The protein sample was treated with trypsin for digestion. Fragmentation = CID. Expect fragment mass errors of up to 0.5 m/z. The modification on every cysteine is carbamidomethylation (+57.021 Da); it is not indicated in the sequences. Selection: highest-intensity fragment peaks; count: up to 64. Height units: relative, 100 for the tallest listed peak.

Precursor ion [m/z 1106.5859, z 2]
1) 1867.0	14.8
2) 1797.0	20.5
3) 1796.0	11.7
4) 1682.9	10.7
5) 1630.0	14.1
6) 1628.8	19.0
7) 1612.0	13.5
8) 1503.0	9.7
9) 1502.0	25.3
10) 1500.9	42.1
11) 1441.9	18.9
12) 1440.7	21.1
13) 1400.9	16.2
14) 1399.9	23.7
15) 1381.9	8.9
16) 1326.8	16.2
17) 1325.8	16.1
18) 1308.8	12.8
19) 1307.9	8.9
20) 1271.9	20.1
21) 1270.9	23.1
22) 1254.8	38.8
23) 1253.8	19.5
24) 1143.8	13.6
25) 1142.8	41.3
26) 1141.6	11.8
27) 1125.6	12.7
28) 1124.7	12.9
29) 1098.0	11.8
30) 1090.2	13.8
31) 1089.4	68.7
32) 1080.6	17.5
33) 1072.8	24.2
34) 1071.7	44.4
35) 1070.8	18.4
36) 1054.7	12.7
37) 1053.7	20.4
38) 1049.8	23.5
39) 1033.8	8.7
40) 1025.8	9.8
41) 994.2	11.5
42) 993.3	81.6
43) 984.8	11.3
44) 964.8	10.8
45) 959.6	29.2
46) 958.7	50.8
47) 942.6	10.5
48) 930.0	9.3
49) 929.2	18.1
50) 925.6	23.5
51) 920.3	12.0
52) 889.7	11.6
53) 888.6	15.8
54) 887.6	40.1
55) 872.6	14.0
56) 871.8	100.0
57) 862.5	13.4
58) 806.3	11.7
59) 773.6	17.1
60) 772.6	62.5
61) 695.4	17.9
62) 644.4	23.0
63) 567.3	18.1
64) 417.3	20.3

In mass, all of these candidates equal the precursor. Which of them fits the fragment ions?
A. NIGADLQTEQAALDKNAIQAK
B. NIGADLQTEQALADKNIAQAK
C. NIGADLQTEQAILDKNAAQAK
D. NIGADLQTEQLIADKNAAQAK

Answer: B, NIGADLQTEQALADKNIAQAK.

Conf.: 99%
What each peak is:
y(4) 417.3
y(6) 644.4
y(7) 772.6
y(8) 887.6
y(9) 958.7
y(10) 1071.7
y(11) 1142.8
y(12) 1270.9
y(13) 1399.9
y(14) 1500.9
y(15) 1628.8
y(16)++ 871.8
y(17)++ 929.2
y(18)++ 964.8
y(19)++ 993.3
y(20)++ 1049.8
b(9) 942.6
b(11) 1141.6
b(12) 1254.8
b(13) 1325.8
b(14) 1440.7
b(16) 1682.9
b(17) 1796.0
b(18) 1867.0
b(20)++ 1033.8
y(10)-H2O 1053.7
y(13)-H2O 1381.9
y(15)-NH3 1612.0
b(6)-NH3 567.3
b(7)-NH3 695.4
b(9)-NH3 925.6
b(11)-NH3 1124.7
b(13)-NH3 1308.8
y(7) isotope 773.6
y(8) isotope 888.6
y(9) isotope 959.6
y(10) isotope 1072.8
y(11) isotope 1143.8
y(12) isotope 1271.9
b(13) isotope 1326.8
y(13) isotope 1400.9
b(14) isotope 1441.9
y(14) isotope 1502.0
y(15) isotope 1630.0